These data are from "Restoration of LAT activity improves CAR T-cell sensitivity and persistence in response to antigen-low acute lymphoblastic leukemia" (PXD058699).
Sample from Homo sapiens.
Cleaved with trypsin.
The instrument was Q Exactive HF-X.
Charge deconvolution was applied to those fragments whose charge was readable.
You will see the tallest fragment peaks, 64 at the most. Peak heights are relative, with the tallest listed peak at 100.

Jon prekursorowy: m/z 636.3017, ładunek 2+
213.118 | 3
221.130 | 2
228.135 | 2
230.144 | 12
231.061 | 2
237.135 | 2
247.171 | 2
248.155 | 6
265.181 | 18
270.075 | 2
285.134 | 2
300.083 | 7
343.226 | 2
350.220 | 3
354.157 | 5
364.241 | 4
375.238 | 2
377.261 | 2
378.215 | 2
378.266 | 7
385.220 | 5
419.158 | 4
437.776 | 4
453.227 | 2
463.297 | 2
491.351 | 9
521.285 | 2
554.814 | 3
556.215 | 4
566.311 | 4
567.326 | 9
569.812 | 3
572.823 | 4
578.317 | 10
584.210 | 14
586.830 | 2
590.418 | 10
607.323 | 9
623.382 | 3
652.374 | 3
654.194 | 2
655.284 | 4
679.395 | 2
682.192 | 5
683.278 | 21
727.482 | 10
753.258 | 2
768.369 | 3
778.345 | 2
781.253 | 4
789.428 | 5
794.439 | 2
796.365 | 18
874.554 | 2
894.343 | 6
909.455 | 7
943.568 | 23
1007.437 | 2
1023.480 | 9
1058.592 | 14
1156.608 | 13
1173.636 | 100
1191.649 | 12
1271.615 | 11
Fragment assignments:
y(8)-H3PO4	943.568
b(6)-H3PO4	683.278
b(7)-H3PO4	796.365
y(2)	265.181
b(5)-H3PO4	584.210
y(9)-H3PO4	1058.592
y(6)	727.482
y(5)	590.418
b(9)-H3PO4	1023.480
y(4)	491.351
b(8)-H3PO4	909.455
y(3)	378.266
b(3)-H3PO4	300.083
b(7)	894.343
y(2)-NH3	248.155
b(5)	682.192
y(6)(2+)	364.241
y(7)(2+)	437.776
b(6)	781.253
internal-HVI	350.220
internal-FH	285.134
a(6)	753.258
y(7)	874.554
y(2)-H2O	247.171
internal-LN	228.135
internal-HV	237.135
a(5)	654.194
b(2)	231.061
b(8)	1007.437
y(8)(2+)	521.285
Possible peptides: {"DDS[Phospho]FHVILNK[Label:2H(4)]": "99%"}
Theoretical neutral mass: 1270.5897 Da | Cleavages seen: 7 of 9 | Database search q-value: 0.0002 | Protein: E3 ubiquitin-protein ligase LNX (LNX1, Q8TBB1) | Location: 377-386 | Taxon: Homo sapiens | Precursor neutral mass: 1270.589 Da